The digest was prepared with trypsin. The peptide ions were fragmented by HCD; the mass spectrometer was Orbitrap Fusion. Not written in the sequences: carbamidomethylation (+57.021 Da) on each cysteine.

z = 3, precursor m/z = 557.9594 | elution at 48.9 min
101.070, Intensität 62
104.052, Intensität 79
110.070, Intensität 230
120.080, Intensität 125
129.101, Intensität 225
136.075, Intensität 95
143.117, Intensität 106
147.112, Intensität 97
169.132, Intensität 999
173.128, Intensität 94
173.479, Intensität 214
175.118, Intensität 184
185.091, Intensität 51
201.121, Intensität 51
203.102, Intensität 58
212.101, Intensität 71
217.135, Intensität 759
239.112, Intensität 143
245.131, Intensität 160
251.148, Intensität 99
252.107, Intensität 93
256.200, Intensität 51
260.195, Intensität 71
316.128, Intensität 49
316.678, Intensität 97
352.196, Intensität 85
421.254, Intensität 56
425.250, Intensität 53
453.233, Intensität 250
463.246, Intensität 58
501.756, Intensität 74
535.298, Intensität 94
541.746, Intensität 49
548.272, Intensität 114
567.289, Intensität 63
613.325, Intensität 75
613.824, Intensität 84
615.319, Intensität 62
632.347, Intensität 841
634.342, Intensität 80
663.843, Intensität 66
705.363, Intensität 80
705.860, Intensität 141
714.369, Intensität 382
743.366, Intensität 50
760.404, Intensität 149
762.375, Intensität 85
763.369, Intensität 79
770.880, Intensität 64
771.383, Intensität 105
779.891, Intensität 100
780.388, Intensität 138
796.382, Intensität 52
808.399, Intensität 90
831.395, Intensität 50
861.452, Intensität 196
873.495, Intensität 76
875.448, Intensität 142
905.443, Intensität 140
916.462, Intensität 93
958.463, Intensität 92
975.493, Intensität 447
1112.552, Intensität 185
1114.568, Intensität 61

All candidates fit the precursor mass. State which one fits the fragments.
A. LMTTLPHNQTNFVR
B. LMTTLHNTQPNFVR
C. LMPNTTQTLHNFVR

It's B: LMTTLHNTQPNFVR. Ion matches (b and y): 9 for A, 14 for B and 6 for C.

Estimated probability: 99%
Explained peaks: 101.070 Q immonium, 104.052 M immonium, 110.070 H immonium, 120.080 F immonium, 175.118 y1, 185.091 internal-TT-H2O, 203.102 internal-TT, 212.101 internal-PN, 217.135 a2, 245.131 b2, 251.148 internal-LH, 252.107 internal-HN, 316.678 y5^2, 352.196 internal-TLH, 421.254 y3, 535.298 y4, 548.272 y9-NH3^2, 613.325 y10^2, 613.824 y10^2+i, 615.319 y5-NH3, 632.347 y5, 663.843 y11^2, 705.363 y12-H2O^2, 705.860 y12-NH3^2, 714.369 y12^2, 760.404 y6, 770.880 y13-H2O^2, 771.383 y13-NH3^2, 779.891 y13^2, 780.388 y13^2+i, 861.452 y7, 958.463 y8-NH3, 975.493 y8, 1112.552 y9